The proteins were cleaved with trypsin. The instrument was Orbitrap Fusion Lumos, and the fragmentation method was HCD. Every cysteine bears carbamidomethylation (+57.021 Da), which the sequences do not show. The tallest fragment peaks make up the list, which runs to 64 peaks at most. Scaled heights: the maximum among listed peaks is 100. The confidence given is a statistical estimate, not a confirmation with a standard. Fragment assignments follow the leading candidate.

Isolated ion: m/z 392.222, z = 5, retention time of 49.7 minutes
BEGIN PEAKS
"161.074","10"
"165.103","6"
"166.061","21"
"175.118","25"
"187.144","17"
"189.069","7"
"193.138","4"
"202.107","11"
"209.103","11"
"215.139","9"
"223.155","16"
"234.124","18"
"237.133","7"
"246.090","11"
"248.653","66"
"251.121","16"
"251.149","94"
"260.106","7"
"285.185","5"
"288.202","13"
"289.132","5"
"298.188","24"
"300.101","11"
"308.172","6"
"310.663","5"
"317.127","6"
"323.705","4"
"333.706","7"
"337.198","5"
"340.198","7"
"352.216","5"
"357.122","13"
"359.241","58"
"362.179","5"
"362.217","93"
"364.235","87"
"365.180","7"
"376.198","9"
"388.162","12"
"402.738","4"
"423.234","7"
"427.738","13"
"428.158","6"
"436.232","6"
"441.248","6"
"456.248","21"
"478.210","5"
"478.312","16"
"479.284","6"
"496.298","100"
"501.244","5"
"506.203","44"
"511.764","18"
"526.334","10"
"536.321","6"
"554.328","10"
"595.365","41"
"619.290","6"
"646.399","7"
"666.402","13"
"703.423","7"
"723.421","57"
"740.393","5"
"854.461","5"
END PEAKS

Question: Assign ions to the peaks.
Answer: 175.118 y1 | 288.202 y2 | 359.241 y3 | 496.298 y4 | 248.653 y4++ | 595.365 y5 | 298.188 y5++ | 666.402 y6 | 333.706 y6++ | 723.421 y7 | 362.217 y7++ | 854.461 y8 | 427.738 y8++ | 456.248 y9++ | 251.149 b2 | 364.235 b3 | 703.423 b5 | 352.216 b5++ | 402.738 b6++ | 511.764 y10-H2O++ | 740.393 y13-NH3++ | 223.155 a2 | 161.074 int. GM-CO | 187.144 int. TL-CO | 189.069 int. GM | 209.103 int. HA | 215.139 int. TL | 237.133 int. VH | 246.090 int. GMG | 260.106 int. MGA | 308.172 int. AVH | 317.127 int. GMGA | 340.198 int. PK[GG] | 423.234 int. PK[GG]T-H2O | 441.248 int. PK[GG]T | 554.328 int. LPK[GG]T

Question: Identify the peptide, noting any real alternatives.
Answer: IHLPK[GG]TLEGMGAVHALR, probability 0.99

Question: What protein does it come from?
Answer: Titin (Ttn, A2ASS6), residues 32814 to 32830.

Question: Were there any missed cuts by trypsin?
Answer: Missed sites: 0.

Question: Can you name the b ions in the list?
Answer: b2, b3, b5 and b6.